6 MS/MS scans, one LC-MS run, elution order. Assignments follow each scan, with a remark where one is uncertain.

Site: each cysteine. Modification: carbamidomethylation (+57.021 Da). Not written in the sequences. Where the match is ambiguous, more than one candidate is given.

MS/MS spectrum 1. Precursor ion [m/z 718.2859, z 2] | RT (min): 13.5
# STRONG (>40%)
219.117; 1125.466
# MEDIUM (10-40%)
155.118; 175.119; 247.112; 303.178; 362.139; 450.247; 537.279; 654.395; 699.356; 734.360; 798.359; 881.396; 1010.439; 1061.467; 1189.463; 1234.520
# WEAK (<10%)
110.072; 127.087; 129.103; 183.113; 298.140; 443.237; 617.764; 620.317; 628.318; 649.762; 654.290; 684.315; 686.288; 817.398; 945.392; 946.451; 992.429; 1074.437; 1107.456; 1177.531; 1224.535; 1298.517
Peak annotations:
  175.119 y1
  303.178 y2
  450.247 y3
  537.279 y4
  945.392 y7
  1074.437 y8
  1189.463 y9
  247.112 b2
  362.139 b3
  183.113 b2-CH4SO
  298.140 b3-CH4SO
  219.117 a2
  686.288 precursor-CH4SO²⁺
Candidates:
- M[Oxidation]VDEM[Dioxidation]NMSFQR, probability 45%
- M[Oxidation]VDEMNM[Dioxidation]SFQR, probability 40%
The doubt is over which residue is modified.

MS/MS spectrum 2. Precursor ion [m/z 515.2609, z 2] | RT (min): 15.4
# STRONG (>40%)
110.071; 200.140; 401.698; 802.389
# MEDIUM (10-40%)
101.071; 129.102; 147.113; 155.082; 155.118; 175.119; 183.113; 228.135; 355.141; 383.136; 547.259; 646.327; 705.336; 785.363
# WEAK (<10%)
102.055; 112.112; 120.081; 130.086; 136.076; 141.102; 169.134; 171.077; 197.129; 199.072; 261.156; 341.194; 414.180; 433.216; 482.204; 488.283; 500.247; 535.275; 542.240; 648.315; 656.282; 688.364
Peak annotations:
  147.113 y1
  261.156 y2
  648.315 y5
  705.336 y6
  802.389 y7
  401.698 y7²⁺
  228.135 b2
  129.102 y1-H2O
  130.086 y1-NH3
  500.247 y4-NH3
  785.363 y7-NH3
  200.140 a2
  155.082 internal-PG
  414.180 internal-PGMQ
  542.240 internal-PGMQQ
  656.282 internal-PGMQQN
  101.071 Q immonium
Candidates:
- NLPGMQQNK, probability 99%
Explained intensity: 58%

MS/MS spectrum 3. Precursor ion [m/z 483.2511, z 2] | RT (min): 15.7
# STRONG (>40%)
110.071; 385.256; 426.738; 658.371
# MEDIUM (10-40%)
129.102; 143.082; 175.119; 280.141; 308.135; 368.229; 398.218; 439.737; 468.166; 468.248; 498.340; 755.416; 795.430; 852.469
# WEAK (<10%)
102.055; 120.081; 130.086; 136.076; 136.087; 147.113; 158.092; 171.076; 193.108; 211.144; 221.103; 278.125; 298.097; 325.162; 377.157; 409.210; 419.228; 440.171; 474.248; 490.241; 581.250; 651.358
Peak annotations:
  175.119 y1
  385.256 y3
  498.340 y4
  658.371 y5
  795.430 y6
  398.218 y6²⁺
  171.076 b2
  308.135 b3
  468.166 b4
  581.250 b5
  158.092 y1-NH3
  368.229 y3-NH3
  143.082 a2
  280.141 a3
  440.171 a4
  474.248 precursor-H2O²⁺
  211.144 internal-IP
  298.097 internal-HC
  110.071 H immonium
Candidates:
- [Delta:H(2)C(2)]-SGHCIPLR, probability 85%
Explained intensity: 63%

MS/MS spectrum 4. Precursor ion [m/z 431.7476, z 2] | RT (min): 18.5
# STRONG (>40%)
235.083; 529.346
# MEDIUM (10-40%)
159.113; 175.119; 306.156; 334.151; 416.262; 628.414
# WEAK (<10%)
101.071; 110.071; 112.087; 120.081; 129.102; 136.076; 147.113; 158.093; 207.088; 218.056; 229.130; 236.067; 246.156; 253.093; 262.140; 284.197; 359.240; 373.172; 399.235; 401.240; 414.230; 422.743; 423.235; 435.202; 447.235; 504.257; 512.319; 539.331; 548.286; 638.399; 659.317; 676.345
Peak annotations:
  175.119 y1
  246.156 y2
  359.240 y3
  416.262 y4
  529.346 y5
  628.414 y6
  235.083 b2
  334.151 b3
  447.235 b4
  504.257 b5
  158.093 y1-NH3
  229.130 y2-NH3
  399.235 y4-NH3
  512.319 y5-NH3
  207.088 a2
  306.156 a3
  422.743 precursor-H2O²⁺
  423.235 precursor-NH3²⁺
  284.197 internal-LGL
  110.071 H immonium
  112.087 R-NH3 immonium
Candidates:
- D[Dehydrated]HVLGLAR, probability 90%
Explained intensity: 80%

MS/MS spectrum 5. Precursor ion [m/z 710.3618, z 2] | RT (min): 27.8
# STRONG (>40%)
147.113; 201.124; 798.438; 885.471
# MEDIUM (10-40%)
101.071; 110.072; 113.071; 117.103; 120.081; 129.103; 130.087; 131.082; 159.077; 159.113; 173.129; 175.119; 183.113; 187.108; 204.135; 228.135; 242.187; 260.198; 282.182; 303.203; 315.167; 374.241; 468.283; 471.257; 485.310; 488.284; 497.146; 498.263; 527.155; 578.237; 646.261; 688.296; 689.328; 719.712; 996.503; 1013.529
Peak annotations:
  147.113 y1
  204.135 y2
  303.203 y3
  201.124 b2
  129.103 y1-H2O
  130.087 y1-NH3
  187.108 y2-NH3
  183.113 b2-H2O
  282.182 b3-H2O
  498.263 b5-NH3
  173.129 a2
  315.167 internal-SVQ
  101.071 Q immonium
Candidates:
- LSVQSSP[Oxidation]ECIVGK, probability 35%

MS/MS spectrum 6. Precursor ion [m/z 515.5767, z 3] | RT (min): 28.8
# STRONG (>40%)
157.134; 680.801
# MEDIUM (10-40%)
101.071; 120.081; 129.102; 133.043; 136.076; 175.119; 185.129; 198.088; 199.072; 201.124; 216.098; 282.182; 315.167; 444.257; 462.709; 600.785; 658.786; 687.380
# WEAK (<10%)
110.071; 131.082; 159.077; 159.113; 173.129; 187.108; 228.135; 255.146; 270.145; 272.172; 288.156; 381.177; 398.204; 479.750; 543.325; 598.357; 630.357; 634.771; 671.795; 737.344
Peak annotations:
  175.119 y1
  272.172 y2
  444.257 y4
  543.325 y5
  630.357 y6
  687.380 y7
  600.785 y11²⁺
  680.801 y12²⁺
  737.344 y13²⁺
  185.129 b2
  255.146 y2-NH3
  671.795 y12-H2O²⁺
  157.134 a2
  159.113 internal-SV-CO
  187.108 internal-SV
  270.145 internal-ATP
  315.167 internal-GSVA
  101.071 Q immonium
  120.081 F immonium
  133.043 C(cam) immonium
Candidates:
- ALCSEFQGSVATPR + a sodium ion in place of a proton (+21.982 Da) (site open), probability 90%

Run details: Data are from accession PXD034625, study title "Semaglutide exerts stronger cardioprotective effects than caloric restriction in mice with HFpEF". The biological source of the sample is Mus musculus. Experimental condition: material: blood plasma. The proteins underwent trypsin digestion. Precursors were fragmented using HCD.